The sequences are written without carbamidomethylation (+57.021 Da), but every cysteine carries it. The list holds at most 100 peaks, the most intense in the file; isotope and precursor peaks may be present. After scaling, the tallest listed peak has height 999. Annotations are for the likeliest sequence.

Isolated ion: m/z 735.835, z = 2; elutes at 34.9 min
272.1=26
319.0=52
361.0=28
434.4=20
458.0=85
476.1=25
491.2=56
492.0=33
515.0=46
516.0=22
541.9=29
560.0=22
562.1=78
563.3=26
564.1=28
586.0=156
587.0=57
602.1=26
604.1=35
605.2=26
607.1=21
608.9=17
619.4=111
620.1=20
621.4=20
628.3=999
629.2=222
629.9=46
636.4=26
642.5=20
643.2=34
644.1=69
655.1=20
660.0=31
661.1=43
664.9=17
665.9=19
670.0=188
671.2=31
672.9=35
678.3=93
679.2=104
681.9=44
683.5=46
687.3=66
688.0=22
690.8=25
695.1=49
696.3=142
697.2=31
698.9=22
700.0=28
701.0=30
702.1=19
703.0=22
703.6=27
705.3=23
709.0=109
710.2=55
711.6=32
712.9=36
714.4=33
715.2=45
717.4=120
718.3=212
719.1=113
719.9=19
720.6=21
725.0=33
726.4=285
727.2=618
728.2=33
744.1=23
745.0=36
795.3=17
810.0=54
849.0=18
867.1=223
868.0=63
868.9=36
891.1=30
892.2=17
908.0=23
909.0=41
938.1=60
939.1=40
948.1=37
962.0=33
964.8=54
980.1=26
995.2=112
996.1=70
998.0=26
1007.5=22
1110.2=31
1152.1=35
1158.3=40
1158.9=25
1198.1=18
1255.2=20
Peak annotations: y3 +GSR = 319.0, y6 +AGD = 562.1, y7 +F = 709.0, y9 +GT = 867.1, y11 +GA = 995.2, y12 +Y = 1158.3, y13 +P = 1255.2, y13(2+) = 628.3, y14(2+) +T = 679.2, b5 = 476.1, b7 +GA = 604.1, b8 +G = 661.1, b11 +TFA = 980.1, b5-H2O = 458.0, b6-H2O = 515.0, b7-H2O = 586.0, b9-H2O = 744.1, b10-H2O = 891.1, parent-H2O(2+) = 726.4, y6 isotope = 563.3, b7-H2O isotope = 587.0, y9 isotope = 868.0, b10-H2O isotope = 892.2, y11 isotope = 996.1
Suggested sequence: GGTPYGAGTFAGDGSR (99%)
Elemental formula: C62H91N19O23 | Cleavages seen: 10 of 15 | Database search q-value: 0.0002 | Precursor neutral mass: 1469.655 Da

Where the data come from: Protease: trypsin. Fragmentation = CID. Fragment m/z values are accurate only to about 0.5.